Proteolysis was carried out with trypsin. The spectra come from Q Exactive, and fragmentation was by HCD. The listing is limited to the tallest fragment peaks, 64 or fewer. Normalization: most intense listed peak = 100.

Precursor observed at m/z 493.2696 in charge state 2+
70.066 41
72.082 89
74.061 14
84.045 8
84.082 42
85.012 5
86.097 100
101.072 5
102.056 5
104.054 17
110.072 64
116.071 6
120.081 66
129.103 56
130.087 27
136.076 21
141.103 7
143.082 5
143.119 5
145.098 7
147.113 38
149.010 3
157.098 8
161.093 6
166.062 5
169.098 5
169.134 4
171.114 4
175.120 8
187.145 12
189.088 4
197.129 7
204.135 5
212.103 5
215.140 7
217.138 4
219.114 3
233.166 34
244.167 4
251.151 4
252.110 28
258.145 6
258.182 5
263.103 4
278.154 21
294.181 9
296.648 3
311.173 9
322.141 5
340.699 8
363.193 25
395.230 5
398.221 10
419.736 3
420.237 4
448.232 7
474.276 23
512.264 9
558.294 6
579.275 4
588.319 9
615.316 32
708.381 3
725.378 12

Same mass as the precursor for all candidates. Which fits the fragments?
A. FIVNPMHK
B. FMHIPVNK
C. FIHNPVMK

C, which is FIHNPVMK.

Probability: 0.99
Peak assignments:
70.066 imm. P
72.082 imm. V
84.082 imm. K-NH3
86.097 imm. L/I
104.054 imm. M
110.072 imm. H
120.081 imm. F
129.103 y1-H2O
130.087 y1-NH3
147.113 y1
169.134 int(PV-CO)
197.129 int(PV)
212.103 int(NP)
233.166 a2
251.151 int(IH)
252.110 int(HN)
278.154 y2
296.648 b5-NH3++
311.173 int(NPV)
363.193 y6++
398.221 b3
419.736 y7++
448.232 int(HNPV)
474.276 y4
512.264 b4
588.319 y5
708.381 b6
725.378 y6